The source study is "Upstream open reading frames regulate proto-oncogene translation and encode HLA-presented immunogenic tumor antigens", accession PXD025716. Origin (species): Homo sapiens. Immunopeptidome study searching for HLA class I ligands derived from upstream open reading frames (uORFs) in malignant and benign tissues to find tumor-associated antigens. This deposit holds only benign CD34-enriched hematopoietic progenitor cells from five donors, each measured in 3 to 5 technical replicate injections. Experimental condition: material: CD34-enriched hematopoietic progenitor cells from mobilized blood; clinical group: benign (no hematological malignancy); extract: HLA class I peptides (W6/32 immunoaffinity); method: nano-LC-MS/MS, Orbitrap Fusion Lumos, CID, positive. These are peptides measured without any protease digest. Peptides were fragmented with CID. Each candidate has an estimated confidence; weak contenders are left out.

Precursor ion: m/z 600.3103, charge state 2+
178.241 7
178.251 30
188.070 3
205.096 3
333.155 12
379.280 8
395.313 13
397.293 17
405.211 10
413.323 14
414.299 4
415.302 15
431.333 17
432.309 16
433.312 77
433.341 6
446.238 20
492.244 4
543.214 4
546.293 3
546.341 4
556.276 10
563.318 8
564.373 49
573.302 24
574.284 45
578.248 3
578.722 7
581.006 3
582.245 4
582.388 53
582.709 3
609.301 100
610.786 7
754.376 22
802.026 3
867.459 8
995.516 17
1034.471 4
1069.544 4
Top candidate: TYLNVYLQW, 99%
Formula: C59H82N12O15 | Calculated mass: 1198.6023 Da | Bonds covered: 5 of 8 | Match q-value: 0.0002 | Protein match: Pre-mRNA-splicing factor ATP-dependent RNA helicase PRP16 (DHX38, Q92620)
Peak annotations: 205.096 is y1; 333.155 is y2; 405.211 is int. YLQ; 446.238 is y3; 492.244 is b4; 573.302 is b5-H2O; 574.284 is b5-NH3; 609.301 is y4; 754.376 is b6; 867.459 is b7; 995.516 is b8